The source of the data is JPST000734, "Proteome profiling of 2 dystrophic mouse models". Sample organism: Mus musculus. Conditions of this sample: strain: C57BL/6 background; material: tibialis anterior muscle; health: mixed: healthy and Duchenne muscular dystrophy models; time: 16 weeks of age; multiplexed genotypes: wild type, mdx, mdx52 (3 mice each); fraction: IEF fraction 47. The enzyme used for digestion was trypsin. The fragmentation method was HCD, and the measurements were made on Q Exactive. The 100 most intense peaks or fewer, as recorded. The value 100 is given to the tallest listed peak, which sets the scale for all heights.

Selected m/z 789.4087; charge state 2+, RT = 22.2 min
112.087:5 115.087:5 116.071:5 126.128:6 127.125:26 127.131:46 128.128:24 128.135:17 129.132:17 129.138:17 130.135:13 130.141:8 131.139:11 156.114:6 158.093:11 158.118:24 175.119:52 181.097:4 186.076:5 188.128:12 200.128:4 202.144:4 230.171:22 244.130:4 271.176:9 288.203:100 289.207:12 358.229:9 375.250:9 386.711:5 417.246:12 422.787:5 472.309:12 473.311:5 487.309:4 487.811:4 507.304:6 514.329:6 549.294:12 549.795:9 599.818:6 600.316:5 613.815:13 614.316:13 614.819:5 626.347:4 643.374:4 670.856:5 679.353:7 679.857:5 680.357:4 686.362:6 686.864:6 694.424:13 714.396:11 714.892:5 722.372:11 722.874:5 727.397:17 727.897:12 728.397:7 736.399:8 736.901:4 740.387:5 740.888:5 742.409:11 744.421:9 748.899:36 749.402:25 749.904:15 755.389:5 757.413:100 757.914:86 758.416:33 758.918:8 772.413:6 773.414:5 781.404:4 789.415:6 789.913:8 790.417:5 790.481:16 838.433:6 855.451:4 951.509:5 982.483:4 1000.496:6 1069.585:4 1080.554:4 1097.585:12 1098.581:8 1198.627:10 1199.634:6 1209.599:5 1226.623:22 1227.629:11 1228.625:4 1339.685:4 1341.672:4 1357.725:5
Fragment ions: y1 at 175.119; y2 at 288.203; y3 at 417.246; b1 at 358.229; b2 at 514.329; b3 at 643.374; b4 at 772.413; y1-NH3 at 158.093; y2-NH3 at 271.176; y6-CH4SO at 742.409; y8-CH4SO at 1000.496; b3-NH3 at 626.347; b4-NH3 at 755.389; b5-CH4SO at 855.451; b7-CH4SO at 1097.585; b8-CH4SO at 1226.623; a4 at 744.421; parent-CH4SO²⁺ at 757.413; parent²⁺ at 789.415; R-NH3 immonium at 112.087; intact tag at 230.171; reporter ion at 126.128; reporter ion at 127.125; reporter ion at 127.131; reporter ion at 128.128; reporter ion at 128.135; reporter ion at 129.132; reporter ion at 129.138; reporter ion at 130.135; reporter ion at 130.141; reporter ion at 131.139; y2 isotope at 289.207; parent-CH4SO²⁺ isotope at 757.914; parent-CH4SO²⁺ 2nd isotope at 758.416; parent-CH4SO²⁺ 3rd isotope at 758.918; b4 isotope at 773.414; parent²⁺ isotope at 789.913; parent²⁺ 2nd isotope at 790.417; b7-CH4SO isotope at 1098.581; b8-CH4SO isotope at 1227.629; b8-CH4SO 2nd isotope at 1228.625
Assignment: [+229.1629]-QREEM[+15.9949]LEEIR (prob. 0.90)
PTMs: a TMT 6/10/11-plex tag on the N-terminus and oxidation on M5
Molecular formula: C62[13C]4H113N18[15N]O23S
Monoisotopic mass: 1576.8082 Da
Precursor error: -3.4 ppm
Explained intensity: 62%
Precursor neutral mass: 1576.803 Da
Residues the ladder does not order: M5-E7